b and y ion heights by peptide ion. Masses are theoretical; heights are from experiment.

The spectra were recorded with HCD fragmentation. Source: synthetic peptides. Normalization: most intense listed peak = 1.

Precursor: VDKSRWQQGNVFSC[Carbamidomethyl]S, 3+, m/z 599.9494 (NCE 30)
-----
106.0499=0.256 <y1>;
215.1026=0.055 <b2>;
266.0805=0.569 <y2>;
353.1125=0.154 <y3>;
430.2296=0.015 <b4>;
500.1810=0.030 <y4>;
514.7672=0.029 <b8^2>;
543.2780=0.078 <b9^2>;
600.2994=1.000 <b10^2>;
649.8336=0.925 <b11^2>;
723.3679=0.233 <b12^2>;
766.8839=0.187 <b13^2>;
846.8992=0.026 <b14^2>;
900.4686=0.044 <b7>;
1199.5916=0.033 <b10>;
1298.6600=0.022 <b11>
-----

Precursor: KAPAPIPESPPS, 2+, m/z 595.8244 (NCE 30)
-----
106.0499=0.006 <y1>;
200.1394=0.031 <b2>;
203.1026=0.241 <y2>;
300.1554=1.000 <y3>;
338.2130=0.008 <b7^2>;
368.2292=0.049 <b4>;
387.1874=0.122 <y4>;
446.2504=0.026 <b9^2>;
494.7767=0.044 <b10^2>;
543.3031=0.013 <b11^2>;
578.3661=0.331 <b6>;
613.2828=0.242 <y6>;
675.4188=0.011 <b7>;
804.4614=0.091 <b8>;
823.4196=0.031 <y8>;
891.4935=0.475 <b9>;
988.5462=0.039 <b10>;
991.5095=0.031 <y10>
-----

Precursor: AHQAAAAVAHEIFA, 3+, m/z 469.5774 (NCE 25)
-----
209.1033=0.174 <b2>;
237.1234=0.237 <y2>;
275.6403=0.023 <b6^2>;
311.1588=0.025 <b7^2>;
337.1619=0.072 <b3>;
408.1990=0.027 <b4>;
464.7410=0.099 <b10^2>;
479.2361=0.069 <b5>;
529.2623=1.000 <b11^2>;
550.2732=0.087 <b6>;
585.8044=0.707 <b12^2>;
621.3104=0.097 <b7>;
659.3386=0.208 <b13^2>;
687.3461=0.029 <y6>;
791.4158=0.029 <b9>
-----

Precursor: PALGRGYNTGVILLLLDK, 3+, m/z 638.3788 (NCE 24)
-----
147.1128=0.102 <y1>;
169.0972=0.423 <b2>;
262.1397=0.214 <y2>;
282.1812=0.084 <b3>;
357.7416=0.032 <y6^2>;
358.1979=0.028 <b7^2>;
375.2238=0.164 <y3>;
414.2837=0.197 <y7^2>;
415.2194=0.179 <b8^2>;
463.8179=0.025 <y8^2>;
465.7432=0.344 <b9^2>;
488.3079=0.254 <y4>;
494.2540=0.614 <b10^2>;
542.8525=0.023 <y10^2>;
543.7881=1.000 <b11^2>;
600.3302=0.705 <b12^2>;
601.3920=0.464 <y5>;
656.8723=0.438 <b13^2>;
713.4142=0.265 <b14^2>;
714.4760=0.709 <y6>;
769.9563=0.071 <b15^2>;
816.4776=0.248 <y15^2>;
826.4984=0.027 <b16^2>;
827.5601=0.827 <y7>;
873.0197=0.874 <y16^2>;
884.0118=0.052 <b17^2>;
908.5382=0.593 <y17^2>;
926.6285=0.152 <y8>;
930.4792=0.059 <b9>;
983.6500=0.220 <y9>;
987.5007=0.200 <b10>;
1084.6976=0.047 <y10>;
1086.5691=0.248 <b11>;
1198.7406=0.020 <y11>;
1199.6531=0.046 <b12>
-----

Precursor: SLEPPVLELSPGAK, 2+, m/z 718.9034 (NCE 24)
-----
147.1128=0.003 <y1>;
201.1234=0.077 <b2>;
218.1499=0.001 <y2>;
275.1714=0.001 <y3>;
330.1660=0.038 <b3>;
372.2242=0.020 <y4>;
427.2187=0.008 <b4>;
457.2713=0.001 <y9^2>;
459.2562=0.017 <y5>;
505.7977=0.033 <y10^2>;
524.2715=0.001 <b5>;
554.3240=1.000 <y11^2>;
572.3402=0.015 <y6>;
618.8453=0.019 <y12^2>;
623.3399=0.007 <b6>;
675.3874=0.001 <y13^2>;
701.3828=0.025 <y7>;
736.4240=0.008 <b7>;
814.4669=0.023 <y8>;
865.4666=0.002 <b8>;
913.5353=0.004 <y9>;
978.5506=0.002 <b9>;
1010.5881=0.030 <y10>;
1065.5826=0.003 <b10>;
1107.6409=0.079 <y11>;
1219.6569=0.001 <b12>;
1236.6835=0.010 <y12>
-----

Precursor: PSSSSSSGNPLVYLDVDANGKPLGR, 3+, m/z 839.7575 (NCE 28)
-----
175.1190=0.201 <y1>;
185.0921=0.550 <b2>;
232.1404=0.155 <y2>;
272.1241=0.183 <b3>;
359.1561=0.185 <b4>;
406.7405=0.187 <y8^2>;
442.2773=1.000 <y4>;
446.1881=0.200 <b5>;
464.2540=0.188 <y9^2>;
513.7881=0.345 <y10^2>;
571.3016=0.219 <y11^2>;
627.3937=0.177 <y6>;
627.8437=0.205 <y12^2>;
709.3754=0.470 <y13^2>;
758.9095=0.150 <y14^2>;
791.3166=0.454 <b9>;
812.4737=0.347 <y8>;
863.9780=0.820 <y16^2>;
920.9995=0.198 <y17^2>;
949.5101=0.447 <y18^2>;
1001.4534=0.322 <b11>;
1026.5691=0.332 <y10>;
1036.5422=0.625 <y20^2>;
1080.0582=0.240 <y21^2>;
1100.5219=0.538 <b12>;
1123.5742=0.345 <y22^2>;
1141.5961=0.680 <y11>;
1167.0902=0.348 <y23^2>;
1210.6062=0.389 <y24^2>;
1254.6801=0.272 <y12>;
1417.7434=0.571 <y13>
-----

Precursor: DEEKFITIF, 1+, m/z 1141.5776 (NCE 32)
-----
245.0768=0.393 <b2>;
374.1194=0.499 <b3>;
502.2144=0.302 <b4>;
649.2828=1.000 <b5>;
762.3668=0.467 <b6>;
863.4146=0.119 <b7>
-----

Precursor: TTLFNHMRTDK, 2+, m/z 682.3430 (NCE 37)
-----
147.1128=0.137 <y1>;
203.1026=0.810 <b2>;
262.1397=0.047 <y2>;
316.1867=0.157 <b3>;
363.1874=0.097 <y3>;
394.1976=0.184 <y6^2>;
451.2191=0.149 <y7^2>;
463.2551=0.031 <b4>;
519.2885=0.237 <y4>;
524.7533=0.301 <y8^2>;
581.2953=0.244 <y9^2>;
609.2902=0.060 <b10^2>;
631.8192=0.097 <y10^2>;
650.3290=0.553 <y5>;
714.3569=0.052 <b6>;
787.3879=0.656 <y6>;
901.4308=0.915 <y7>;
1001.4985=0.039 <b8>;
1048.4993=1.000 <y8>;
1161.5834=0.403 <y9>;
1217.5731=0.054 <b10>;
1262.6310=0.024 <y10>
-----

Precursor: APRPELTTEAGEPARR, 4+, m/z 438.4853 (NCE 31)
-----
163.1028=0.003 <b3^2>;
169.0972=0.020 <b2>;
175.1190=0.154 <y1>;
250.1586=0.429 <y4^2>;
252.8085=0.008 <y7^3>;
276.1505=0.067 <b5^2>;
314.6799=0.016 <y5^2>;
325.1983=0.085 <b3>;
329.5053=0.009 <y9^3>;
332.6925=0.035 <b6^2>;
343.1906=0.211 <y6^2>;
378.7092=0.908 <y7^2>;
383.2163=0.051 <b7^2>;
422.2510=0.014 <b4>;
443.2305=0.727 <y8^2>;
476.2477=0.018 <y13^3>;
493.7543=1.000 <y9^2>;
499.3099=0.137 <y4>;
526.2741=0.203 <b15^3>;
528.2814=0.076 <y14^3>;
544.2782=0.473 <y10^2>;
551.2936=0.819 <b5>;
560.6323=0.339 <y15^3>;
600.8202=0.043 <y11^2>;
628.3525=0.016 <y5>;
664.3777=0.429 <b6>;
685.3740=0.041 <y6>;
713.8679=0.037 <y13^2>;
756.4111=0.022 <y7>;
765.4254=0.087 <b7>;
866.4730=0.024 <b8>;
995.5156=0.009 <b9>
-----

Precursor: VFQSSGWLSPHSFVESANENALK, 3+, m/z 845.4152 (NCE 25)
-----
147.1128=0.065 <y1>;
247.1441=0.264 <b2>;
260.1969=0.019 <y2>;
375.2027=0.205 <b3>;
462.2347=0.068 <b4>;
549.2667=0.024 <b5>;
606.2882=0.019 <b6>;
688.3624=0.027 <y6>;
723.3546=0.140 <y13^2>;
759.3995=0.025 <y7>;
771.8810=0.288 <y14^2>;
792.3675=0.035 <b7>;
815.3970=0.433 <y15^2>;
846.4316=0.626 <y8>;
871.9390=0.286 <y16^2>;
888.4230=0.022 <b16^2>;
905.4516=0.036 <b8>;
964.9787=0.147 <y17^2>;
975.4742=0.127 <y9>;
993.4894=0.493 <y18^2>;
1037.0055=0.470 <y19^2>;
1074.5426=0.028 <y10>;
1080.5215=1.000 <y20^2>;
1144.5508=0.555 <y21^2>;
1218.0850=0.089 <y22^2>;
1308.6431=0.034 <y12>;
1542.7546=0.054 <y14>
-----

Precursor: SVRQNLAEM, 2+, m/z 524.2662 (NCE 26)
-----
150.0583=0.381 <y1>;
187.1077=0.019 <b2>;
279.1009=0.164 <y2>;
293.1588=0.012 <b5^2>;
343.2088=0.031 <b3>;
349.7008=0.165 <b6^2>;
350.1380=0.054 <y3>;
385.2194=0.114 <b7^2>;
449.7407=0.162 <b8^2>;
463.2221=0.013 <y4>;
471.2674=0.022 <b4>;
585.3104=0.121 <b5>;
698.3944=0.377 <b6>;
769.4315=1.000 <b7>;
861.4247=0.051 <y7>;
898.4741=0.619 <b8>
-----

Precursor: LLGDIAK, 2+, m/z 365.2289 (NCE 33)
-----
147.1128=0.021 <y1>;
227.1754=0.285 <b2>;
308.6869=0.018 <y6^2>;
446.2609=0.018 <y4>;
503.2824=1.000 <y5>;
616.3665=0.629 <y6>
-----

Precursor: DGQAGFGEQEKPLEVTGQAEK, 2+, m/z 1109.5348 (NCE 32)
-----
147.1128=0.100 <y1>;
173.0557=0.040 <b2>;
276.1554=0.105 <y2>;
301.1143=0.255 <b3>;
347.1925=0.301 <y3>;
372.1514=0.128 <b4>;
429.1729=0.137 <b5>;
475.2511=0.084 <y4>;
532.2725=0.320 <y5>;
576.2413=0.099 <b6>;
633.3203=0.421 <y6>;
728.8857=0.018 <y13^2>;
732.3887=0.243 <y7>;
762.3053=0.081 <b8>;
793.3783=0.020 <b15^2>;
821.9178=0.112 <y15^2>;
861.4312=0.155 <y8>;
890.3639=0.045 <b9>;
895.4520=0.133 <y16^2>;
923.9627=0.218 <y17^2>;
936.4421=0.020 <b18^2>;
959.4813=0.166 <y18^2>;
974.5153=0.053 <y9>;
1019.4065=0.080 <b10>;
1023.5106=0.022 <y19^2>;
1036.4819=0.022 <b20^2>;
1052.0212=0.273 <y20^2>;
1071.5681=1.000 <y10>;
1147.5015=0.040 <b11>;
1199.6631=0.257 <y11>;
1328.7056=0.134 <y12>;
1357.6383=0.032 <b13>;
1456.7642=0.074 <y13>;
1486.6809=0.043 <b14>;
1585.7493=0.089 <b15>;
1585.8068=0.089 <y14>;
1642.8282=0.176 <y15>;
1686.7970=0.018 <b16>;
1789.8967=0.029 <y16>;
1846.9181=0.062 <y17>;
1871.8770=0.020 <b18>;
1917.9552=0.018 <y18>
-----

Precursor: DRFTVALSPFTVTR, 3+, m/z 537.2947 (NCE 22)
-----
175.1190=0.008 <y1>;
238.6450=0.004 <y4^2>;
260.6294=0.001 <b4^2>;
272.1353=0.002 <b2>;
276.1666=0.018 <y2>;
310.1635=0.006 <b5^2>;
312.1792=0.014 <y5^2>;
345.6821=0.091 <b6^2>;
360.7056=1.000 <y6^2>;
375.2350=0.036 <y3>;
402.2242=0.142 <b7^2>;
404.2216=0.314 <y7^2>;
419.2037=0.002 <b3>;
445.7402=0.222 <b8^2>;
460.7636=0.010 <y8^2>;
476.2827=0.122 <y4>;
494.2665=0.014 <b9^2>;
496.2822=0.004 <y9^2>;
520.2514=0.018 <b4>;
567.8007=0.005 <b10^2>;
618.3246=0.007 <b11^2>;
619.3198=0.075 <b5>;
623.3511=0.100 <y5>;
667.8588=0.001 <b12^2>;
690.3569=0.270 <b6>;
720.4039=0.553 <y6>;
803.4410=0.223 <b7>;
807.4359=0.139 <y7>;
890.4730=0.235 <b8>;
920.5200=0.021 <y8>;
991.5571=0.006 <y9>;
1134.5942=0.002 <b10>
-----